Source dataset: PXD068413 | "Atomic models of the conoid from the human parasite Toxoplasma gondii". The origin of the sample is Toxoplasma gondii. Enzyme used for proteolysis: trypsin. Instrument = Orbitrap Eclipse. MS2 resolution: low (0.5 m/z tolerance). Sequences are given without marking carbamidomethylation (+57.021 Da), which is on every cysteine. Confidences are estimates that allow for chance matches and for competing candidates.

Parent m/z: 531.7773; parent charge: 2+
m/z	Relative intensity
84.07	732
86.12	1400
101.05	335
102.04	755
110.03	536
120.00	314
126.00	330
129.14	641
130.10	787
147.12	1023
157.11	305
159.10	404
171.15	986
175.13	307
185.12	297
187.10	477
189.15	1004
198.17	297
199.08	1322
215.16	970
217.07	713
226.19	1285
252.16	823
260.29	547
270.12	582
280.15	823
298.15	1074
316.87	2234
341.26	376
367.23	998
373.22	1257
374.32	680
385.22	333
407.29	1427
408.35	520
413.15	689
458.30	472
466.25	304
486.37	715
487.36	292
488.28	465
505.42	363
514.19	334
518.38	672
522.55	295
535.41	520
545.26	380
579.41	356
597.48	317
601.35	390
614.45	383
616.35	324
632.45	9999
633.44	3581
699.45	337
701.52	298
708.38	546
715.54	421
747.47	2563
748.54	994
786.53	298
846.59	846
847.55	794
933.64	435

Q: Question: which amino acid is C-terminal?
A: K = lysine.

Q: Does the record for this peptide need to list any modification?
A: No.

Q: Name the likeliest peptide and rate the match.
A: ESVDPQFLK
How sure: firm, 99%

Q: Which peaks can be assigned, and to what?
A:
y5: 632.45
y5 M+1: 633.44
y6: 747.47
y5²⁺: 316.87
y3: 407.29
immonium L/I: 86.12
b2-H2O: 199.08
b3-H2O: 298.15
y1: 147.12
a2: 189.15
y6 M+1: 748.54
y7: 846.59
y1-NH3: 130.10
a1: 102.04
b2: 217.07
b4-H2O: 413.15
y4-NH3: 518.38
y1-H2O: 129.14
y2: 260.29
y3 M+1: 408.35
y4: 535.41
y8: 933.64
y5-H2O: 614.45

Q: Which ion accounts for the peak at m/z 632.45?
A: m/z 632.45 is assigned as y5, that is, the last 5 residues (PQFLK), charge 1+.

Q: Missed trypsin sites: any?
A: No site was missed.

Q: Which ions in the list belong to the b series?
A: b2.